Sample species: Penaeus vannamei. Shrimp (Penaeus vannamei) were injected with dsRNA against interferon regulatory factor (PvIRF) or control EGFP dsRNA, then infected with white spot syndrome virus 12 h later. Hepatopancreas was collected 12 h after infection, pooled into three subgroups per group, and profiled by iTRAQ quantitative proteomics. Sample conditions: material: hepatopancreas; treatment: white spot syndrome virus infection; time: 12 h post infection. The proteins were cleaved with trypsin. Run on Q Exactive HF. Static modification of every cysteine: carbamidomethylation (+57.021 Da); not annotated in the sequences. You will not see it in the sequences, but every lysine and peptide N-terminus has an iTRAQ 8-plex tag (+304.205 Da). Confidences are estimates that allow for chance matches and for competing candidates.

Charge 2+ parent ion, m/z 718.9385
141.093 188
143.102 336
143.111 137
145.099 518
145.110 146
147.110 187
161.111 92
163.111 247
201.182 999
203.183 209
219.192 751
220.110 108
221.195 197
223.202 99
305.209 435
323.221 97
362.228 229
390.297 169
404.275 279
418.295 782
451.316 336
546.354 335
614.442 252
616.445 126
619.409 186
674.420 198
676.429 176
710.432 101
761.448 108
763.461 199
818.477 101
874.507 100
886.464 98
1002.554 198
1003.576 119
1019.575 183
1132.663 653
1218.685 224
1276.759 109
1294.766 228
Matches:
1. IQQSGPAK (prob. 0.99)
Error: +1.1 ppm
Intensity explained: 31%
Bond coverage: 6 of 7
From protein: Putative THO complex subunit 4 (C7M84_006498, A0A3R7PRS5)
Location: 100-107
Residues whose order the peaks leave open: P6-A7
Explained peaks:
- y1, 451.316
- y3, 619.409
- y4, 676.429
- y5, 763.461
- y7, 1019.575
- b1, 418.295
- b2, 546.354
- b3, 674.420
- b4, 761.448
- b5, 818.477
- y6-17, 874.507
- y7-17, 1002.554
- a1, 390.297
- prec-17^2, 710.432